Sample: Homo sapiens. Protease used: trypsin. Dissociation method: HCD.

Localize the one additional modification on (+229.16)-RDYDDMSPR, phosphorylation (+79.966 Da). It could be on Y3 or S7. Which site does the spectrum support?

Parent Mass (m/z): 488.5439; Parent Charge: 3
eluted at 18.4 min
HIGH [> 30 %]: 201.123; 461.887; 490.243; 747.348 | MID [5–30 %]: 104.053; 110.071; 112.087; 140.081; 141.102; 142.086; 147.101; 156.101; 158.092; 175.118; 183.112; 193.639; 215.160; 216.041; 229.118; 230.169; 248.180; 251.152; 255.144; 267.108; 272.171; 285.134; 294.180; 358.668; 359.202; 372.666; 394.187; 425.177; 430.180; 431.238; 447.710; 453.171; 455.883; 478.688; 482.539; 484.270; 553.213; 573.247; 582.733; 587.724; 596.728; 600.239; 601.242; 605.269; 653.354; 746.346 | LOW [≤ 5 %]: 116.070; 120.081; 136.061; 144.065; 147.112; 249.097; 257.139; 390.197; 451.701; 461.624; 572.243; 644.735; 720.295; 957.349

Ion(s) y3 at 359.202, b4(2+) at 430.180 and y4 at 490.243: match for Y3, no match for S7. With the modification at Y3, the peptide reads (+229.16)-RDY(+79.97)DDMSPR.

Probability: 0.99
Assignments:
immonium M 104.053
immonium R-NH3 112.087
y1-NH3 158.092
y1 175.118
b1(2+) 193.639
immonium Y(ph) 216.041
intact tag 230.169
b2(2+) 251.152
y2-NH3 255.144
y2 272.171
y3 359.202
b3(2+) 372.666
b4(2+) 430.180
prec-H3PO4(3+) 455.883
b5-H2O(2+) 478.688
prec-H2O(3+) 482.539
b2-NH3 484.270
y4 490.243
b6(2+) 553.213
b7-H2O(2+) 587.724
b7(2+) 596.728
y5 605.269
y6 720.295
b5-NH3 957.349